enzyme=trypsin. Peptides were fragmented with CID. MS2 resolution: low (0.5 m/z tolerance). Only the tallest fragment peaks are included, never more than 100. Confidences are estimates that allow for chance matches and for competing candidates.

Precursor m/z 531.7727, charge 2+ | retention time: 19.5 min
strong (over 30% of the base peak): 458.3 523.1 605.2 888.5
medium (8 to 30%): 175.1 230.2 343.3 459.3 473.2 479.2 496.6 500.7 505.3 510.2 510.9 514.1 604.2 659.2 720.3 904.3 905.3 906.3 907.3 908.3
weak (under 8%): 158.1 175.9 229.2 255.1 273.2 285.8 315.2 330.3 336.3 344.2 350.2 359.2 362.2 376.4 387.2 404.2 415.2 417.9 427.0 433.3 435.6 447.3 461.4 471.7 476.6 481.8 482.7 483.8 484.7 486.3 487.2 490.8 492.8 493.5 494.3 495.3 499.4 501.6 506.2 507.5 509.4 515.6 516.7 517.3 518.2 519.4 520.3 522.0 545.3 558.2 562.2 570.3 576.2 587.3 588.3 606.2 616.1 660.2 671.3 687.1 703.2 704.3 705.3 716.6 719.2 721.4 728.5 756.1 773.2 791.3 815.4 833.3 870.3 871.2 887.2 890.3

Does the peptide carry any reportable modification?
Yes. What should be reported: a TMT 6/10/11-plex tag on the N-terminus.

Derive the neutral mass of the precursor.
1061.531 Da, the result of (m/z minus 1.00728) times 2.

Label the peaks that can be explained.
175.1 y1
404.2 y4
518.2 y5
605.2 y6
720.3 y7
343.3 b1
458.3 b2
545.3 b3
659.2 b4
888.5 b7
158.1 y1-NH3
587.3 y6-H2O
588.3 y6-NH3
315.2 a1
517.3 a3
523.1 prec-H2O 2+
459.3 b2 M+1
606.2 y6 M+1
660.2 b4 M+1
721.4 y7 M+1

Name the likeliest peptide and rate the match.
[TMT6plex]-IDSNGGDR
Probability correct: 0.99

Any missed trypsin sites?
None were missed.

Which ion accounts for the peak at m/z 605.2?
Identity of m/z 605.2: y6 - the last 6 residues (SNGGDR), charge 1+.